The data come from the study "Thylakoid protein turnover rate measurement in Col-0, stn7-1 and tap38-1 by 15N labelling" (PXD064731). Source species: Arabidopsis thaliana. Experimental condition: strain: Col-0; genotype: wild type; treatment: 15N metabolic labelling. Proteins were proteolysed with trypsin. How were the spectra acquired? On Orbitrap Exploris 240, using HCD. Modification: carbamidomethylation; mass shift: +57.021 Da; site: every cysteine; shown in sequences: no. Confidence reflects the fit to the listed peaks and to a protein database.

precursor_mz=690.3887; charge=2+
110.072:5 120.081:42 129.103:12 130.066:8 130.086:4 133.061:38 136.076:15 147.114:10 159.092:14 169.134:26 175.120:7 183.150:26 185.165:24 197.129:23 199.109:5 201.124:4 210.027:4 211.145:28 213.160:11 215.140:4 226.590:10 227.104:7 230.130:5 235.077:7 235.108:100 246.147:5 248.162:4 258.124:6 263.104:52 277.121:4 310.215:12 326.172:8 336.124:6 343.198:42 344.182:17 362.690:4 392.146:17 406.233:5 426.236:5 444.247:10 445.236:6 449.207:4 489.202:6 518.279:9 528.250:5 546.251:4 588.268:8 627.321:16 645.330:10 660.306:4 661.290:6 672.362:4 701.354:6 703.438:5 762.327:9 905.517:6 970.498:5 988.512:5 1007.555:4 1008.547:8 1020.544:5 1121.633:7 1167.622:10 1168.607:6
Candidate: LVFDMAALITGTK
How sure: confident, 99%
Modifications: none | Monoisotopic mass: 1378.7530 Da | Share of listed intensity explained: 17% | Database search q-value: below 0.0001 | Precursor neutral mass: 1378.763 Da | Stretches of unproven order: L1-V2, M5-A6, A7-I9, T10-G11
Peak identities: immonium F 120.081, y1-H2O 129.103, y1-NH3 130.086, y1 147.114, a2 185.165, b2 213.160, y2 248.162, y4 406.233, y7 703.438, y9 905.517, y10 1020.544, y11 1167.622
Another precursor seems to contribute: DFEPVLSM[Oxidation]TPLN [z=2] - y1 133.061, y2 246.147, b2 263.104, y3 343.198, b3 392.146, y4 444.247, b4 489.202, b5 588.268, b6 701.354